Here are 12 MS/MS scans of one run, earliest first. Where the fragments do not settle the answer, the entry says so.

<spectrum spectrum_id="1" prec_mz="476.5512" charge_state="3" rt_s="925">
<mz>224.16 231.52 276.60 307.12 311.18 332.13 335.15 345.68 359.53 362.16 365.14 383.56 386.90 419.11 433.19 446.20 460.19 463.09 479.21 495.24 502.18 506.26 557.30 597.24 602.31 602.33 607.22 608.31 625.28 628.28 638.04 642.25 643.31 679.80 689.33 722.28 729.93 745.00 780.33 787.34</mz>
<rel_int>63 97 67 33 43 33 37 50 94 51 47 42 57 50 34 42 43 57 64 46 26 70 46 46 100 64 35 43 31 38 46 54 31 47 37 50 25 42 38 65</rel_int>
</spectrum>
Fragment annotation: [(335.15, "y2 +C[Carbamidomethyl]R"), (602.31, "y5 +PGL"), (689.33, "y6 +S"), (495.24, "b5"), (787.34, "y7-NH3"), (722.28, "b7-NH3")]
Top candidate: QGHTAEDSPGLC[Carbamidomethyl]R
Confidence: very likely, 90%
Other candidates: none in contention

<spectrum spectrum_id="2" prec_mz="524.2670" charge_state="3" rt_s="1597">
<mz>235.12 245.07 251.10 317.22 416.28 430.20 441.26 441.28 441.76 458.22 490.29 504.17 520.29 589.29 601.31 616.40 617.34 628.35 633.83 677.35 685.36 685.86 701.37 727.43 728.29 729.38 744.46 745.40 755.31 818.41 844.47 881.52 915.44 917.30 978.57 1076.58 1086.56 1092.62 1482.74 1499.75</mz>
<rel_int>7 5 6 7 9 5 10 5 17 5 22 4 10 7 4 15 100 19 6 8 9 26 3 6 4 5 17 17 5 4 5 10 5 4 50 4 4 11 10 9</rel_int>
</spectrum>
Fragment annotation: [(317.22, "y3 +GIK"), (416.28, "y4 +V"), (616.40, "y6 +SI"), (744.46, "y7 +Q"), (881.52, "y8 +H"), (441.26, "y8++"), (978.57, "y9 +P"), (1092.62, "y10 +N"), (628.35, "y11++ +Y"), (685.86, "y12++ +D"), (1499.75, "y13 +E"), (727.43, "y7-NH3"), (677.35, "y12-NH3++"), (1482.74, "y13-NH3"), (235.12, "internal PH")]
Top candidate: AEDYNPHQSIVGIK
Confidence: near certain, 99%
Other candidates: none in contention
Likely co-fragmented peptide: SDVQPPFTR, charge 2, m/z 523.76; its peaks: y4 520.29, y5 617.34, y6 745.40, y7 844.47

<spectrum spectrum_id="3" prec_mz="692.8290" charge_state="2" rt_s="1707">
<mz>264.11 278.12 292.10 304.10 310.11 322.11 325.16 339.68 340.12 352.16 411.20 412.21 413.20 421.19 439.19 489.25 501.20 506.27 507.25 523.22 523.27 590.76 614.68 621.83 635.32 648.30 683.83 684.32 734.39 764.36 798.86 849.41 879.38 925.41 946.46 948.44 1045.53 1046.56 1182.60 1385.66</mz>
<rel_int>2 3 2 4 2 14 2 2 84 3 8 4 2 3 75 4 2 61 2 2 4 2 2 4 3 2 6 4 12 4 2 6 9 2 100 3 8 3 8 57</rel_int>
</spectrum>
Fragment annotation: [(506.27, "y4"), (734.39, "y6 +ID"), (849.41, "y7 +D"), (946.46, "y8 +P"), (1045.53, "y9 +V"), (523.27, "y9++"), (1182.60, "y10 +H"), (635.32, "y11++ +S"), (340.12, "b3 +DSH"), (439.19, "b4 +V"), (764.36, "b7 +PDI"), (879.38, "b8 +D"), (489.25, "y4-NH3"), (322.11, "b3-H2O"), (421.19, "b4-H2O"), (411.20, "a4"), (683.83, "precursor-H2O++"), (684.32, "precursor-NH3++")]
Top candidate: DSHVPDIDPAYR
Confidence: near certain, 99%
Other candidates: none in contention

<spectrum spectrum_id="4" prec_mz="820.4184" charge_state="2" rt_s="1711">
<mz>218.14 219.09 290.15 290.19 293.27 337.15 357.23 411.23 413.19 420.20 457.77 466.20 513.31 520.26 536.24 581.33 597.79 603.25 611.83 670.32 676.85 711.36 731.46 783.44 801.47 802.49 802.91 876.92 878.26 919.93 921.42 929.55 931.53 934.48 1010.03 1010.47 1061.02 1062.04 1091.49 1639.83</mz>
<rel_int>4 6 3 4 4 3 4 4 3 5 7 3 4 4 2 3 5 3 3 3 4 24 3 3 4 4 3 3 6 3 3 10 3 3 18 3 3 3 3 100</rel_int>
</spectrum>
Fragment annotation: [(801.47, "y8"), (929.55, "y9 +Q"), (711.36, "y13++"), (290.15, "b3 +FAA"), (513.31, "y5-H2O"), (1639.83, "precursor")]
Top candidate: FAAEYEQAKAELAAK
Confidence: very likely, 90%
Other candidates: none in contention

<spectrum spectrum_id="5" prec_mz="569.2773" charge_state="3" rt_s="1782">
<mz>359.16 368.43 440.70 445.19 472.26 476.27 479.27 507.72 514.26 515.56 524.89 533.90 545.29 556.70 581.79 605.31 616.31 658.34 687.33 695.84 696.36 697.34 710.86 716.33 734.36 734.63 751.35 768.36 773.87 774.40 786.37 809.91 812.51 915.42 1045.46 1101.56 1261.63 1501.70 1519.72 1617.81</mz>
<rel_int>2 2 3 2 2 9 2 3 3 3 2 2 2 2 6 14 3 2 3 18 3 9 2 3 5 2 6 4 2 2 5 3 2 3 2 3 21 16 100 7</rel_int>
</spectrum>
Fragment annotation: [(476.27, "y4"), (605.31, "y5 +E"), (734.36, "y6 +E"), (581.79, "y10++"), (1261.63, "y11 +V"), (695.84, "y12++ +E"), (1519.72, "y13 +E"), (445.19, "b4"), (687.33, "y12-NH3++"), (1501.70, "y13-H2O"), (751.35, "y13-H2O++")]
Top candidate: SVEEVRSNAEEMLGR
Confidence: near certain, 99%
Other candidates: none in contention

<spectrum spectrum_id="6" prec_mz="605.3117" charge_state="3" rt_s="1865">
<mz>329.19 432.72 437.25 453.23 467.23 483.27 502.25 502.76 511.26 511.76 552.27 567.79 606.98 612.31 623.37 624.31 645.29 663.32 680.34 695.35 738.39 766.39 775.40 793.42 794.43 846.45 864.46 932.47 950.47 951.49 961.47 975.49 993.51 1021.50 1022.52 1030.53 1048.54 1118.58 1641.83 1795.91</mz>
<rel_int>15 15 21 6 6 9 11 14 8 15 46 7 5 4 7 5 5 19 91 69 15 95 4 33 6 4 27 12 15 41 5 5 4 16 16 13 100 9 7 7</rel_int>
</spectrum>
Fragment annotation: [(437.25, "y3 +YVR"), (552.27, "y4 +D"), (680.34, "y5 +Q"), (793.42, "y6 +I"), (864.46, "y7 +A"), (951.49, "y8 +S"), (1048.54, "y9 +P"), (1641.83, "y15"), (329.19, "b3 +ATR"), (483.27, "b5 +PG"), (695.35, "b7 +PD"), (766.39, "b8 +A"), (950.47, "b10 +PS"), (1021.50, "b11 +A"), (511.26, "b11++"), (567.79, "b12++ +I"), (663.32, "y5-NH3"), (775.40, "y6-H2O"), (846.45, "y7-H2O"), (1030.53, "y9-H2O"), (932.47, "b10-H2O"), (467.23, "b10-NH3++"), (502.25, "b11-H2O++"), (738.39, "a8"), (993.51, "a11")]
Top candidate: ATRPGPDAPSAIQDYVR
Confidence: near certain, 99%
Other candidates: none in contention

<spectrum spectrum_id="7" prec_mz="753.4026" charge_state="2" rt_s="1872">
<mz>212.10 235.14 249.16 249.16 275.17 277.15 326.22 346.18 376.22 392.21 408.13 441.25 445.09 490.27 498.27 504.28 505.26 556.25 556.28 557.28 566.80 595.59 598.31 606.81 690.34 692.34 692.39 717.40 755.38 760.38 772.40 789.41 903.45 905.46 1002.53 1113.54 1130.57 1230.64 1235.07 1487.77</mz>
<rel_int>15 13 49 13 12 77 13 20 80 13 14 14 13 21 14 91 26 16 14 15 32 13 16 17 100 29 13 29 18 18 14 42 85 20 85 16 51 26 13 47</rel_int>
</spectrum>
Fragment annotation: [(275.17, "y2 +QK"), (505.26, "y4 +ET"), (690.34, "y6 +GQ"), (789.41, "y7 +V"), (903.45, "y8 +N"), (1002.53, "y9 +V"), (277.15, "b2 +LY"), (376.22, "b3 +V"), (504.28, "b4 +Q"), (717.40, "b6 +VN"), (1130.57, "b10"), (772.40, "y7-NH3"), (557.28, "y10-NH3++"), (606.81, "y11-NH3++"), (1113.54, "b10-NH3"), (249.16, "a2"), (490.27, "internal YVQV")]
Top candidate: LYVQVNVGQETQK
Confidence: near certain, 99%
Other candidates: none in contention

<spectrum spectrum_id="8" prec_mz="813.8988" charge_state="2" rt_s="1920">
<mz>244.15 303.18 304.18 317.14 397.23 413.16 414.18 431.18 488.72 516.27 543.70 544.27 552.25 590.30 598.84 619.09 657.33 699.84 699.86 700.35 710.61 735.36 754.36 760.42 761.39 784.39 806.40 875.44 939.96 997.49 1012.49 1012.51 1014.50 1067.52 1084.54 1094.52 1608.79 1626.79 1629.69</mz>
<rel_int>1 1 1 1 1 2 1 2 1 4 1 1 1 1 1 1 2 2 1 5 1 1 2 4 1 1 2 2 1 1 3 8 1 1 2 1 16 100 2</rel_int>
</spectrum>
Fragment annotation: [(303.18, "y3 +AGR"), (760.42, "y7"), (875.44, "y8 +D"), (1012.49, "y9 +H"), (699.84, "y13++"), (431.18, "b4"), (544.27, "b5 +L"), (1094.52, "b10"), (516.27, "y5-NH3"), (590.30, "y11-NH3++"), (413.16, "b4-H2O"), (1626.79, "precursor")]
Top candidate: EVSDLAHDNLMVAGR
Confidence: very likely, 90%
Other candidates: none in contention

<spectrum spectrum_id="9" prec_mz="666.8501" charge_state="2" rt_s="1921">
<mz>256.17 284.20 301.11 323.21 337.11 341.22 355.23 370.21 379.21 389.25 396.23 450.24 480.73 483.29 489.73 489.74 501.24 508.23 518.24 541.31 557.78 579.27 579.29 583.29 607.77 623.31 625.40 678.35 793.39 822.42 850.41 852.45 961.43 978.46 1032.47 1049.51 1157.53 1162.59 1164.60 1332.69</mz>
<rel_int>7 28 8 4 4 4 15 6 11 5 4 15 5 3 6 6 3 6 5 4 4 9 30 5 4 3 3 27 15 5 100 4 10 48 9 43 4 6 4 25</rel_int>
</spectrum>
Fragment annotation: [(379.21, "y3 +GFR"), (450.24, "y4 +A"), (579.29, "y5 +E"), (678.35, "y6 +V"), (793.39, "y7 +D"), (850.41, "y8 +G"), (978.46, "y9 +Q"), (489.74, "y9++"), (1049.51, "y10 +A"), (1162.59, "y11 +I"), (284.20, "b3 +VAI"), (355.23, "b4 +A"), (483.29, "b5 +Q"), (961.43, "y9-NH3"), (480.73, "y9-H2O++"), (1032.47, "y10-NH3"), (1332.69, "precursor"), (256.17, "internal AIA"), (370.21, "internal IAQG")]
Top candidate: VAIAQGDVEAGFR
Confidence: near certain, 99%
Other candidates: none in contention

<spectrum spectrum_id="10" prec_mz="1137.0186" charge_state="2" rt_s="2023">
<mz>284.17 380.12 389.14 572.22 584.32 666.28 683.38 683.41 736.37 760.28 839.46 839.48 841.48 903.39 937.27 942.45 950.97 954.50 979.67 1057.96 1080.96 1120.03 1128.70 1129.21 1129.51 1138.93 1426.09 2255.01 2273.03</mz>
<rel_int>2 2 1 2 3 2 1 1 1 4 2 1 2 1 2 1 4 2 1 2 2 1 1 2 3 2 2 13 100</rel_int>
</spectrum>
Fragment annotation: [(284.17, "y2 +HK"), (584.32, "y5 +AQT"), (683.38, "y6 +V"), (839.48, "y8 +GV"), (954.50, "y9 +D"), (572.22, "b5"), (760.28, "b7 +GM"), (2273.03, "precursor")]
Top candidate: EDEPTGMTSEELDGVVAQTHK
Confidence: very likely, 90%
Other candidates: none in contention

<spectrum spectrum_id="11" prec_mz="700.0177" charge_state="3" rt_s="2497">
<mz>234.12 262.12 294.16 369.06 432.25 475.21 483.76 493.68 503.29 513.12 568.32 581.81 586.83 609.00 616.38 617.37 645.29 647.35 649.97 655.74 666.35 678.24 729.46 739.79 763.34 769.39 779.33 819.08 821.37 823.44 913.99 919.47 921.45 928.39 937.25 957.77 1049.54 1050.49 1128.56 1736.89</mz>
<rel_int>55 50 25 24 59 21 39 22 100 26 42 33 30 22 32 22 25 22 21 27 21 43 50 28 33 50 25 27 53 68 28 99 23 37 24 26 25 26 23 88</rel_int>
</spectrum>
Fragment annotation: [(581.81, "y10++"), (262.12, "b2 +NF"), (1049.54, "b9"), (234.12, "a2")]
Top candidate: NFTVTLEMINLTDEKDSK
Confidence: toss-up, 60%
Other candidates: something else [toss-up, 40%]

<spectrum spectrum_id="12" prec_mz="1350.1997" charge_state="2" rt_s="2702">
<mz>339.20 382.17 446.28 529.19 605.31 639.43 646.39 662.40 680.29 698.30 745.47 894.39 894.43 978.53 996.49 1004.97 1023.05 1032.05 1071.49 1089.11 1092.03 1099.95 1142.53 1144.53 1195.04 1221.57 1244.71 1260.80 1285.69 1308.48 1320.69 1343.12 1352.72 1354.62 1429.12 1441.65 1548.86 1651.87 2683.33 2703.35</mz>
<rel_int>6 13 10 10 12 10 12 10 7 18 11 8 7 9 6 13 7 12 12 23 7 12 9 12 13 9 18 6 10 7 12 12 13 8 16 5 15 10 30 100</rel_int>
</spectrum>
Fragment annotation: [(446.28, "y4"), (646.39, "y6 +SL"), (745.47, "y7 +V"), (1244.71, "y12"), (1285.69, "y25++"), (698.30, "b7"), (1142.53, "b11"), (680.29, "b7-H2O"), (894.43, "b9-H2O")]
Top candidate: EGPEGDLTLTENAQPALM[Oxidation]AVSLAVTR
Confidence: toss-up, 60%
Other candidates: something else [toss-up, 40%]

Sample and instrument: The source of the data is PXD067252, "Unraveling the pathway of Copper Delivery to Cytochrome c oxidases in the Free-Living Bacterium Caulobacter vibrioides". Derived from Caulobacter vibrioides NA1000. The sample: strain: NA1000; material: whole cells. Cleaved with trypsin. The instrument in this experiment was timsTOF Pro.